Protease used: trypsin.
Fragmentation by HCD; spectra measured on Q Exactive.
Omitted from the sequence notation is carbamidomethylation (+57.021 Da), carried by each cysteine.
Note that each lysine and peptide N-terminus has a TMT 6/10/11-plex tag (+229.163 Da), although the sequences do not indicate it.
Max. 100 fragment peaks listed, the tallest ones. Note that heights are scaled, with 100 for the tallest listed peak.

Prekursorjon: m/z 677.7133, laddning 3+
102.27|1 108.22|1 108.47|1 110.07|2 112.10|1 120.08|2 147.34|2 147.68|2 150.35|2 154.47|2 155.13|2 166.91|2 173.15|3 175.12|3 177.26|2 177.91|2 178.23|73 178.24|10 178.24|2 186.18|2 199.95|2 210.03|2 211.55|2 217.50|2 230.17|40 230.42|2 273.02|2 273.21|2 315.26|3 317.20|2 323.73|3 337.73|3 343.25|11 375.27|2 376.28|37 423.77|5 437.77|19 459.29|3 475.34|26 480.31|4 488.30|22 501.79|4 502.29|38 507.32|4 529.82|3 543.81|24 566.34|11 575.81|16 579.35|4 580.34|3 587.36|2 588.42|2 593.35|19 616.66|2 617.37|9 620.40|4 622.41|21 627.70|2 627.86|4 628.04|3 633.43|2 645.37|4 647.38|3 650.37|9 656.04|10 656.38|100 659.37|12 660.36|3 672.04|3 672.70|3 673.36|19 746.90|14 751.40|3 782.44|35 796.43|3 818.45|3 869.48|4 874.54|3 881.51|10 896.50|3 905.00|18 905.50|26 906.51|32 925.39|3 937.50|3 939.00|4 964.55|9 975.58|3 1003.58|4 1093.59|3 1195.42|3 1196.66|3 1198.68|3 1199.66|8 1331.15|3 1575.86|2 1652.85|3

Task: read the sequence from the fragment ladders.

Given a precursor m/z of 677.7133 and a charge of 3+, the neutral mass equals 2030.118 Da.

Stepping through the y ions from the C-terminus, beginning from water plus a proton (19.018):
y1 376.28: +357.26 = K(+229.16)
y2 475.34: +99.06 = V
y3 622.41: +147.07 = F
y4 782.44: +160.03 = C(+57.02)
y5 881.51: +99.07 = V
Step from the last y ion to MH+: 1149.62 = an unread stretch

b series, reading in from the N-terminus, initial value a proton (1.007):
b1 317.20: +316.19 = S with the terminal +229.16
b 874.54: +557.34 = an unread stretch
b 1003.58: +129.04 = E

Given the precursor mass, the b ion at 1003.58 and the y ion at 881.51 break bonds that are 147.04 apart: M(+15.99)

That gives S{557.34}EM(+15.99)VCFVK; these steps do not settle the rest.

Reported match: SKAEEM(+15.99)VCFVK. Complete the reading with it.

- K(+229.16)AE: calculated 557.338, observed 557.34
Its calculated mass is 2030.115 Da, and the precursor gives 2030.118.

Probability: 99%
Assigned peaks:
| m/z | ion |
|---|---|
| 120.08 | immonium F |
| 230.17 | cleaved tag |
| 317.20 | b1 |
| 337.73 | b2²⁺ |
| 376.28 | y1 |
| 437.77 | b4²⁺ |
| 475.34 | y2 |
| 502.29 | b5²⁺ |
| 575.81 | b6²⁺ |
| 622.41 | y3 |
| 656.38 | prec-CH4SO³⁺ |
| 672.04 | prec-NH3³⁺ |
| 782.44 | y4 |
| 874.54 | b4 |
| 881.51 | y5 |
| 964.55 | y6-CH4SO |
| 1003.58 | b5 |
| 1093.59 | y7-CH4SO |